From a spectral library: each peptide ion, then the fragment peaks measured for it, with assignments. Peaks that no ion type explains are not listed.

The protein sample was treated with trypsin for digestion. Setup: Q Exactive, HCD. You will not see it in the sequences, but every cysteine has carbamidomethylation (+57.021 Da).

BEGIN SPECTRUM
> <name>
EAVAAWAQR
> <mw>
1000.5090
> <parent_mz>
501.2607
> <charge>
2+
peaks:
72.0813 (100.0) "immonium V"
84.0446 (39.4) "immonium E-H2O"
101.0710 (29.2) "immonium Q"
102.0550 (20.8) "a(1)"
159.0907 (12.9) "immonium W"
173.0914 (23.7) "a(2)"
175.1183 (32.3) "y(1)"
183.0758 (14.2) "b(2)-H2O"
201.0860 (57.4) "b(2)"
282.1438 (31.9) "b(3)-H2O"
353.1788 (23.7) "b(4)-H2O"
371.1925 (13.0) "b(4)"
374.2126 (23.1) "y(3)"
560.2856 (48.7) "y(4)"
631.3316 (55.4) "y(5)"
702.3640 (71.4) "y(6)"
801.4358 (24.0) "y(7)"
END SPECTRUM
Confidence: 0.99

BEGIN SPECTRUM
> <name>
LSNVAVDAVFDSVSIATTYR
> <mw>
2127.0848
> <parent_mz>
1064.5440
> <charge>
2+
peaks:
175.1180 (24.5) "y(1)"
315.1645 (24.7) "b(3)"
372.1860 (18.2) "internal SNVA"
386.2395 (24.2) "a(4)"
414.2341 (20.4) "b(4)"
485.2692 (26.4) "b(5)"
540.2737 (13.2) "y(4)"
584.3380 (19.0) "b(6)"
611.3115 (32.1) "y(5)"
770.3982 (19.4) "b(8)"
811.4254 (35.6) "y(7)"
869.4640 (16.3) "b(9)"
997.5321 (82.9) "y(9)"
1112.5509 (36.4) "y(10)"
1259.6199 (100.0) "y(11)"
1358.6890 (40.0) "y(12)"
1429.7216 (30.2) "y(13)"
1544.7500 (77.6) "y(14)"
1643.8313 (50.7) "y(15)"
1714.8566 (40.5) "y(16)"
END SPECTRUM
Confidence: 0.99

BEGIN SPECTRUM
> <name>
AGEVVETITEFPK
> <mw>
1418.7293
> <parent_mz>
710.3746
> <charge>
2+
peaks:
101.0709 (12.7) "a(2)"
102.0549 (23.9) "immonium E"
120.0805 (27.1) "immonium F"
129.0654 (35.4) "b(2)"
129.1018 (19.4) "y(1)-H2O"
130.0858 (11.8) "y(1)-NH3"
147.1120 (13.6) "y(1)"
159.0756 (9.3) "internal GE-CO"
171.1486 (11.0) "internal VV-CO"
187.0704 (19.2) "internal GE"
199.1429 (7.9) "internal VV"
201.1225 (26.3) "internal EV-CO"
229.1171 (32.3) "internal EV"
230.1118 (8.7) "a(3)"
244.1644 (38.2) "y(2)"
258.1071 (100.0) "b(3)"
277.1172 (15.2) "internal EF"
286.1382 (24.5) "internal GEV"
329.1803 (30.3) "a(4)"
357.1745 (54.9) "b(4)"
391.2317 (27.9) "y(3)"
428.2488 (12.5) "a(5)"
456.2439 (10.8) "b(5)"
621.3212 (23.1) "y(5)"
734.4070 (15.9) "y(6)"
835.4508 (37.0) "y(7)"
946.4904 (9.0) "y(8)-H2O"
964.4930 (73.3) "y(8)"
1063.5604 (68.7) "y(9)"
END SPECTRUM
Confidence: 0.90